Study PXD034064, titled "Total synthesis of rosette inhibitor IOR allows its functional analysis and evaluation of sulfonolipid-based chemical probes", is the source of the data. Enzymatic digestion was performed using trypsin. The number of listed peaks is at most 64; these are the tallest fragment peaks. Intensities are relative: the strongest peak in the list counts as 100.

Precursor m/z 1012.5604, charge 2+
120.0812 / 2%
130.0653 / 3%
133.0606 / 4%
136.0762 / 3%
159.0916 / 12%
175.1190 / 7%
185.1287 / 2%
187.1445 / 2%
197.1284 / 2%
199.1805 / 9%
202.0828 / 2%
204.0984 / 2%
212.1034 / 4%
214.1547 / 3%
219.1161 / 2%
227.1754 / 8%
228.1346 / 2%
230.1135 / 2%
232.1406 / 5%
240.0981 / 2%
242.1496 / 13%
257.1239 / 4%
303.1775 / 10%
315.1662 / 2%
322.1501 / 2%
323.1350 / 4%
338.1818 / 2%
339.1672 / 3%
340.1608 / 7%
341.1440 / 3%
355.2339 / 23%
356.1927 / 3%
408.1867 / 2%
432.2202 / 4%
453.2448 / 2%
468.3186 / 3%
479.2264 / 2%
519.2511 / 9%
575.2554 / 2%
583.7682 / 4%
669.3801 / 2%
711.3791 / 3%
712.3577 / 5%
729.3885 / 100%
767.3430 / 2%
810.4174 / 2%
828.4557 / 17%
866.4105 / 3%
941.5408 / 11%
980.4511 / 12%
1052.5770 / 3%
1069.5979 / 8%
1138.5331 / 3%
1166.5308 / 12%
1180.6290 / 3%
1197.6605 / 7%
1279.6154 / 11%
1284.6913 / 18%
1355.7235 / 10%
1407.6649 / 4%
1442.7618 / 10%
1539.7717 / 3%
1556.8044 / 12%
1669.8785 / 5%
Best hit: LLQLNSASQQLVPLSEAGR
Reliability: confident
Formula: C87H150N26O29 | Calculated monoisotopic mass: 2023.1062 Da | Error: +0.0 ppm | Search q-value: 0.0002 | Protein match: 5'-3' exoribonuclease 1 (PTSG_06722, F2UEL5) | Measured neutral mass: 2023.106 Da | Residues whose order the peaks leave open: P13-L14
Identified fragments: y1+ at 175.1190, internal VP at 197.1284, a2+ at 199.1805, internal NS at 202.0828, internal LQ-CO at 214.1547, b2+ at 227.1754, internal LN at 228.1346, y2+ at 232.1406, internal LQ at 242.1496, internal QQ at 257.1239, y3+ at 303.1775, internal LNS at 315.1662, b3+ at 355.2339, internal QLN at 356.1927, y4+ at 432.2202, b4+ at 468.3186, y5+ at 519.2511, y7-H2O+ at 711.3791, y7-NH3+ at 712.3577, y7+ at 729.3885, y8+ at 828.4557, y9+ at 941.5408, y10-NH3+ at 1052.5770, y10+ at 1069.5979, y11-NH3+ at 1180.6290, y11+ at 1197.6605, y12+ at 1284.6913, y13+ at 1355.7235, y14+ at 1442.7618, y15-NH3+ at 1539.7717, y15+ at 1556.8044, y16+ at 1669.8785